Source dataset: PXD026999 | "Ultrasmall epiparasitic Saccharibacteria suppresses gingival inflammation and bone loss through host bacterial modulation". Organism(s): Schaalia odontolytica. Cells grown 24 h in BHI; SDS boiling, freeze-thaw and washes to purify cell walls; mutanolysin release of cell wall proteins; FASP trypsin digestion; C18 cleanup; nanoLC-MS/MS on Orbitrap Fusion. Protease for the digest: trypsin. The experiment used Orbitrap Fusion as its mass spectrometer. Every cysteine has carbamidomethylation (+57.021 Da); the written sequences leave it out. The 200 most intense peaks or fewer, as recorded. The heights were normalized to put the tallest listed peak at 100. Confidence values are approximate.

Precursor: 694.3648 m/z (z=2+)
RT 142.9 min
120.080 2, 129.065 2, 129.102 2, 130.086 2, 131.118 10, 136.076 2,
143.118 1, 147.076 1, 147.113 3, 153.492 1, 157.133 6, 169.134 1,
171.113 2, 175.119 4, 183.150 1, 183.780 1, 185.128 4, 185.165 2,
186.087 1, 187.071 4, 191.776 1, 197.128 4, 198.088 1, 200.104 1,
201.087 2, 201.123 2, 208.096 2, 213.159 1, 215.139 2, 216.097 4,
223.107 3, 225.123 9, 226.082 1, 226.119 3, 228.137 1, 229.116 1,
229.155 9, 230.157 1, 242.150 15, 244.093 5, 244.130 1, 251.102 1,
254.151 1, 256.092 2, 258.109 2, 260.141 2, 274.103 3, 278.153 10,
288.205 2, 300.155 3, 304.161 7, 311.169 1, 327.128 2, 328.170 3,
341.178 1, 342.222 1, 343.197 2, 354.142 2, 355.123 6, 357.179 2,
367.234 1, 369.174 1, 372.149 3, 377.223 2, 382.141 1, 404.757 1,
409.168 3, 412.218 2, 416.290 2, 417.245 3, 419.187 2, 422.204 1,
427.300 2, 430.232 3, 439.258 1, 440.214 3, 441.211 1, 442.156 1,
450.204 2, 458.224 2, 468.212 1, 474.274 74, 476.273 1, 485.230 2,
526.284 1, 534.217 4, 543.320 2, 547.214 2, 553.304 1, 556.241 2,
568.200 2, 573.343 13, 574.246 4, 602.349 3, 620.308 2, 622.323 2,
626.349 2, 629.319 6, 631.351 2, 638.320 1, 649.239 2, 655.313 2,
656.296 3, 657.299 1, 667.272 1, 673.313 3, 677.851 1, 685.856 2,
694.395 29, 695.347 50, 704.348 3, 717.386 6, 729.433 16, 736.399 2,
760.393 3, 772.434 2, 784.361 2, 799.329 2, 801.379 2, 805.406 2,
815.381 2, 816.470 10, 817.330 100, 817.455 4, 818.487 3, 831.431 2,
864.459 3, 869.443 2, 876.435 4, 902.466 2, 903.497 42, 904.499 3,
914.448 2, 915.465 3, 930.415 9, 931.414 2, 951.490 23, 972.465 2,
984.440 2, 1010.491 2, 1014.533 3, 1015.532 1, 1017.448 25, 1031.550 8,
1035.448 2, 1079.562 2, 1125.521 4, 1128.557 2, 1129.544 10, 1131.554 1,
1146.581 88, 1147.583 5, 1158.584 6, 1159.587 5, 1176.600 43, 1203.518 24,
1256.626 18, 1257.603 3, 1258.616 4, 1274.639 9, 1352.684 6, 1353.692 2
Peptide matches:
* IQN(+0.98)QSSGVVPVMK | 0.99
Modifications: deamidation on N3
Formula: C59H102N16O20S
Error: -1.9 ppm
Share of listed intensity explained: 41%
Bond coverage: 11 of 12
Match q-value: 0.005
Precursor neutral mass: 1386.715 Da
Peak annotations: y1-18 (129.102), y1-17 (130.086), y1 (147.113), internal-VP-28 (169.134), internal-VP (197.128), internal-QS-18 (198.088), internal-QS (216.097), b2-17 (225.123), internal-SGV-18 (226.119), b2 (242.150), internal-QN(+0.98) (244.093), internal-SGV (244.130), y2-18 (260.141), y2 (278.153), internal-PVM (328.170), internal-SGVV (343.197), b3 (357.179), internal-QN(+0.98)Q (372.149), y3 (377.223), b4-17 (468.212), y4 (474.274), b4 (485.230), y5 (573.343), p-17^2 (685.856), y7 (729.433), b8 (815.381), y8 (816.470), y9 (903.497), y9 M+1 (904.499), b9 (914.448), y10-17 (1014.533), y10-17 M+1 (1015.532), y10 (1031.550), y11-17 (1129.544), y11 (1146.581), y11 M+1 (1147.583), y12-18 (1256.626), y12-17 (1257.603), y12-17 M+1 (1258.616), y12 (1274.639)